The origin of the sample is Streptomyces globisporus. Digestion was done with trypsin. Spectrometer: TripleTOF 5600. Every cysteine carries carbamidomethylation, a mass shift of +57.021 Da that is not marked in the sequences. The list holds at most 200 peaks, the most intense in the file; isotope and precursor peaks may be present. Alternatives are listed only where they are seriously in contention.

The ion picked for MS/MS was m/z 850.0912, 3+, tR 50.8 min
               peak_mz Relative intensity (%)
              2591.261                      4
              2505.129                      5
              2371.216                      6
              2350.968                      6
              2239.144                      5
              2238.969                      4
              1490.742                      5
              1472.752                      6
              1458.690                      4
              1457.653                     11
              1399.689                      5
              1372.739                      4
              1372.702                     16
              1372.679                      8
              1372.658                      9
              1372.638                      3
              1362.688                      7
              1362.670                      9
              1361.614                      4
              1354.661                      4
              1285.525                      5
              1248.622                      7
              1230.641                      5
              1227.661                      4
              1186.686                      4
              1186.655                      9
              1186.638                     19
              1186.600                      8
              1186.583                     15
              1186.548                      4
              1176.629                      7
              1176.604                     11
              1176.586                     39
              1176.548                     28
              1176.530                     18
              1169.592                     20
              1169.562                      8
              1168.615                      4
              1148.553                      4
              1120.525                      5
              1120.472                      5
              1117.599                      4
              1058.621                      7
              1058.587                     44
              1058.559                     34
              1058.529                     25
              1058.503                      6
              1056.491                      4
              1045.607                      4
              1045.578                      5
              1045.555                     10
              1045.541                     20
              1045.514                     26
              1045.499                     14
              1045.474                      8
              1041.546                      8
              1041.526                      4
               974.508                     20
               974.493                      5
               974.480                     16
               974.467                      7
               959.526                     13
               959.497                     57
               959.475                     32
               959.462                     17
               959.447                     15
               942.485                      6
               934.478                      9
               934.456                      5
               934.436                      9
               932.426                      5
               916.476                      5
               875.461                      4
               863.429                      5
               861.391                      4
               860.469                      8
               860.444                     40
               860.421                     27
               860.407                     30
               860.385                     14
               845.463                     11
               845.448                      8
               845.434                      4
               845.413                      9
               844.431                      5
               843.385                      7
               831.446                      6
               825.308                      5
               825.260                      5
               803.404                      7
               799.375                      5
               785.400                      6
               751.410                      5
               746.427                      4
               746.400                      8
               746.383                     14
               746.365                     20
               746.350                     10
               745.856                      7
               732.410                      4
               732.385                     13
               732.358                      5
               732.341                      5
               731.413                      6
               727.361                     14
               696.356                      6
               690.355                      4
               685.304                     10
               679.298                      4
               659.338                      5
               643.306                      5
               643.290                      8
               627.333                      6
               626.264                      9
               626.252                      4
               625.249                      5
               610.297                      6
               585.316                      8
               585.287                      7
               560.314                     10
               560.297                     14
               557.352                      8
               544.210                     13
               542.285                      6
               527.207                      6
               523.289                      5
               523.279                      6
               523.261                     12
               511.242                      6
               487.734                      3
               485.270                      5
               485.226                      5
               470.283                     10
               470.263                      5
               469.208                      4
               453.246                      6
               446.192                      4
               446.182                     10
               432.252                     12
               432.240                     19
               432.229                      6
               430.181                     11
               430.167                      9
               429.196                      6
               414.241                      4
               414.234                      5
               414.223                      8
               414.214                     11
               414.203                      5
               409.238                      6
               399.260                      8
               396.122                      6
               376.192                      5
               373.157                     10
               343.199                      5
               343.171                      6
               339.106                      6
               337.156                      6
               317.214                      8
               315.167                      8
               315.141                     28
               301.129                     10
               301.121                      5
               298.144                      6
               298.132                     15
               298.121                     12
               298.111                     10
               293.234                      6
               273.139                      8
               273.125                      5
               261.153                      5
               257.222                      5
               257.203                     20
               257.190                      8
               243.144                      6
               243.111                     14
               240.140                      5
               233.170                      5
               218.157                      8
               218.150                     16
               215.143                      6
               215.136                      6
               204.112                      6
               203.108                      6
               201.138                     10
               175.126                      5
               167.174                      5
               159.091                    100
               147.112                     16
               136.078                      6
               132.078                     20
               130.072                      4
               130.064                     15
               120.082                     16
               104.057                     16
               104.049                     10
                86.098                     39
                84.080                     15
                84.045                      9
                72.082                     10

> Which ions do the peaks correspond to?
imm. W (159.091), y8 (959.497), b10 (1176.586), imm. L/I (86.098), y9 (1058.559), y7 (860.421), b8 (974.508), b9 (1045.541), y10-NH3 (1169.592), y4 (432.240), y10 (1186.638), y11 (1372.702), y2 (218.150), y1 (147.112), imm. F (120.082), imm. K-NH3 (84.080), y6 (746.383), b2 (243.111), y5 (560.297), b9++ (523.261), int(WQV) (414.214), imm. V (72.082), int(MWQ) (446.182), b11 (1362.670), imm. E-H2O (84.045), y3 (317.214), y9-NH3 (1041.546), b7 (845.448), b7-H2O++ (414.223), b12++ (745.856), y7-NH3 (843.385), y5-H2O (542.285), b4-NH3 (453.246), y8-NH3 (942.485), int(KVD) (343.199), p-NH3+++ (844.431), b6 (732.358), y4-H2O (414.234), b4 (470.263), y10-H2O (1168.615)

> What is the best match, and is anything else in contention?
NQKVDFIEAMWQVVNWQDVAK (almost certain)

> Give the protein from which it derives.
Superoxide dismutase (SGL43_01606, A0ABM9GUY5), residues 177 to 197 (shared; other genes: 1).

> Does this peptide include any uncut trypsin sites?
Missed after K3; count 1.

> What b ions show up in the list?
b2, b4, b6, b7, b8, b9, b10, b11 and b12.

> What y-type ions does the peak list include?
y1, y2, y3, y4, y5, y6, y7, y8, y9, y10 and y11.